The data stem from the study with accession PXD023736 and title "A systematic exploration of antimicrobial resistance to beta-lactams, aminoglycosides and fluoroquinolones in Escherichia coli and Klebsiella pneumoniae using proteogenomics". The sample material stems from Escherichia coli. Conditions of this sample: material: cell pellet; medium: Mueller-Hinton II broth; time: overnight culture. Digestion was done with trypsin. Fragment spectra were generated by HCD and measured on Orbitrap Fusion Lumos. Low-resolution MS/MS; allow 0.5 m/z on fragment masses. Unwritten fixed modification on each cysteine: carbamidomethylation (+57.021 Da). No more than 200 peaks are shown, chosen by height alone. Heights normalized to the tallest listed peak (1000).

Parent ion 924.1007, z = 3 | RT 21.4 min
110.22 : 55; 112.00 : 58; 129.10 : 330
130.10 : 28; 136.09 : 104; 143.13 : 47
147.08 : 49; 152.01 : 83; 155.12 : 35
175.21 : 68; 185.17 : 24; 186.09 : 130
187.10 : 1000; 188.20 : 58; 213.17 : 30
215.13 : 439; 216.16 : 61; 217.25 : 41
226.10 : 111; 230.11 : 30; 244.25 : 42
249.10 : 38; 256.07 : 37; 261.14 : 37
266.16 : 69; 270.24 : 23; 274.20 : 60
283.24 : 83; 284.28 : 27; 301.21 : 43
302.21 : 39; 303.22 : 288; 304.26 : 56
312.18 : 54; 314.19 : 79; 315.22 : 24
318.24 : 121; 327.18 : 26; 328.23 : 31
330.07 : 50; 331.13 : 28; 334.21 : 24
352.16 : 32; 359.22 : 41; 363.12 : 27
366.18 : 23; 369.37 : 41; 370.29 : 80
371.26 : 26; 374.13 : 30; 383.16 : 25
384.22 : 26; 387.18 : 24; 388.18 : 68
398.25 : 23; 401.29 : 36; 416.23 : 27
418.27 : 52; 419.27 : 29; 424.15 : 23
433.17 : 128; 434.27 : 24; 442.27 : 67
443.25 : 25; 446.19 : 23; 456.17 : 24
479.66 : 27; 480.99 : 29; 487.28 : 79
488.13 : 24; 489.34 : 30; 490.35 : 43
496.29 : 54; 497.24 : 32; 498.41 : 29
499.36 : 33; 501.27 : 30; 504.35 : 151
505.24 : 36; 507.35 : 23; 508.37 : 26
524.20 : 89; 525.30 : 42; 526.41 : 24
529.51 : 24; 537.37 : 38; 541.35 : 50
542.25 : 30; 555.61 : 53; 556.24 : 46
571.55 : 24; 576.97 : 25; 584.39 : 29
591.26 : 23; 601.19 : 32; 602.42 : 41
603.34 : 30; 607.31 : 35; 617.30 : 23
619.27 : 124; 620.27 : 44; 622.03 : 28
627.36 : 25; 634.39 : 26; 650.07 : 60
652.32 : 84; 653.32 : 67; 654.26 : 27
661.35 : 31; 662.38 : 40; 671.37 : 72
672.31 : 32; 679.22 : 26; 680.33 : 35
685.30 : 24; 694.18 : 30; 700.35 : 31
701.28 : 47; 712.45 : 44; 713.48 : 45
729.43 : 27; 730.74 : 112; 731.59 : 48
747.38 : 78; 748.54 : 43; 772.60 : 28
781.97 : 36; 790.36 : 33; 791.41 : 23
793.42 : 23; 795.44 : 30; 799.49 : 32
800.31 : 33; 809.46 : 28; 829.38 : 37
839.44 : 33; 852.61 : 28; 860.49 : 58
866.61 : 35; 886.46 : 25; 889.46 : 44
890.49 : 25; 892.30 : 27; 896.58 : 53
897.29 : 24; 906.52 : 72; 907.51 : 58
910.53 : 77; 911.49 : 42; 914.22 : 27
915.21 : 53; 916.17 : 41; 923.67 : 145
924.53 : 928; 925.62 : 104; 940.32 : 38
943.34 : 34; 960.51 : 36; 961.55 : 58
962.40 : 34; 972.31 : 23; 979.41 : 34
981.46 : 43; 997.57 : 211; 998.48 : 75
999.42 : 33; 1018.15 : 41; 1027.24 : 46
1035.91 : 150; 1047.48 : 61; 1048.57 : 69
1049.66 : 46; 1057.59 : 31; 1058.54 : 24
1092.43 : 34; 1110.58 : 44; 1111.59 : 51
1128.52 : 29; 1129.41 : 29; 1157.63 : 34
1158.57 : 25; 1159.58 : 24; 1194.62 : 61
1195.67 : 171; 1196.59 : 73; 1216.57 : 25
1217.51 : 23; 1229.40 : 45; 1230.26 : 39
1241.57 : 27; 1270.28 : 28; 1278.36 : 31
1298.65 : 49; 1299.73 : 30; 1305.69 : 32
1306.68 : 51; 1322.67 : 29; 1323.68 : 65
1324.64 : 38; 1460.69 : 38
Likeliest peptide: TIVSDGKPQTDNDTGMISYKDAN(+0.98)GNK
Probability correct: 0.98
Runners-up: none in contention
PTMs: deamidation on N23 | Theoretical neutral mass: 2769.2763 Da | Error: +1.4 ppm | Neutral mass: 2769.280 Da | Residues whose order the peaks leave open: T1-I2, D5-K7, P8-T14, S18-Y19
Interpreted peaks:
187.10 → a2
215.13 → b2
129.10 → y1-H2O
997.57 → y9
504.35 → y5
1035.91 → y19^2
433.17 → y4
619.27 → y6
318.24 → y3
136.09 → immonium Y
652.32 → y18-H2O^3
314.19 → b3
747.38 → y7
998.48 → y9 13C
1298.65 → y12
147.08 → y1
620.27 → y6 13C
1110.58 → y10
748.54 → y7 13C
261.14 → y2
401.29 → b4
505.24 → y5 13C
1299.73 → y12 13C
1241.57 → y11
434.27 → y4 13C